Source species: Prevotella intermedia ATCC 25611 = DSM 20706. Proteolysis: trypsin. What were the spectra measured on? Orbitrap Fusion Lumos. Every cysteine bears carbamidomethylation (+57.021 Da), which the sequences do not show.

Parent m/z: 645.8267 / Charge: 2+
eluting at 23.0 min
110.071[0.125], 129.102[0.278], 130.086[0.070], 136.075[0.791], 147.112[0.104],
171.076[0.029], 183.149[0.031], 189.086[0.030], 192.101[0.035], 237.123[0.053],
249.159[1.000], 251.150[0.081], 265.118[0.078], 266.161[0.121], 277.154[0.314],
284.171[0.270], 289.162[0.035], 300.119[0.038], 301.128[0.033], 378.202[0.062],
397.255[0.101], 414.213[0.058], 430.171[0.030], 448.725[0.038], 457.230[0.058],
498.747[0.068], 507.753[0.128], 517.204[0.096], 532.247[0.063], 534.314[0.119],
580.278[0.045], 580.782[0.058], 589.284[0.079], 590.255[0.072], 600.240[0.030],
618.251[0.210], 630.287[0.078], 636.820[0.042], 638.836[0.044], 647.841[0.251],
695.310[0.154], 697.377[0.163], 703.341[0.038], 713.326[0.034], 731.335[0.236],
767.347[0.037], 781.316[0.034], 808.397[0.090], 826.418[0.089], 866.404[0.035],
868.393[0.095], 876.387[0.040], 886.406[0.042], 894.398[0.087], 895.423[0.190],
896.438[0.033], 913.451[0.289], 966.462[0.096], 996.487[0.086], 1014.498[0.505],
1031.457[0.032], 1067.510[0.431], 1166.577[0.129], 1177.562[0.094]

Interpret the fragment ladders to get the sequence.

Precursor: m/z 645.8267; charge: 2+; neutral mass: 1289.639 Da.

y ions in order from the C-terminus, measured from water plus a proton (19.018):
y1 147.112: +128.094 = K
y2 284.171: +137.059 = H
y3 397.255: +113.084 = L/I
y4 534.314: +137.059 = H
y5 697.377: +163.063 = Y
y6 826.418: +129.041 = E
y7 913.451: +87.033 = S
y8 1014.498: +101.047 = T
y9 1177.562: +163.064 = Y
From the last y ion to the whole peptide (MH+): 113.08 = L/I

b ions read from the N-terminal end; the starting point is a proton (1.007):
b2 277.154: +276.147 = possibly L/I + Y
b3 378.202: +101.048 = T
b(n) 894.398: +516.196 = an unresolved gap
From the last b ion to the whole peptide (MH+, less water): 378.24 = an unresolved gap

Answer: the peptide is LYTSEYHIHK, with calculated mass 1289.640 Da. The mass differences alone cannot distinguish L from I.

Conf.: confident
Marked peaks: 110.07: immonium H, 129.10: y1-H2O, 130.09: y1-NH3, 136.08: immonium Y, 147.11: y1, 171.08: internal TS-H2O, 189.09: internal TS, 237.12: internal YT-CO, 249.16: a2, 251.15: internal HI, 265.12: internal YT, 266.16: y2-H2O, 277.15: b2, 284.17: y2, 301.13: internal YH, 378.20: b3, 397.26: y3, 414.21: internal YHI, 430.17: internal EYH, 457.23: y7++, 498.75: y8-H2O++, 507.75: y8++, 517.20: internal SEYH, 534.31: y4, 580.28: y9-H2O++, 580.78: y9-H2O++ M+1, 589.28: y9++, 636.82: precursor-H2O++, 697.38: y5, 826.42: y6, 866.40: a7, 876.39: b7-H2O, 894.40: b7, 913.45: y7, 996.49: y8-H2O, 1014.50: y8, 1177.56: y9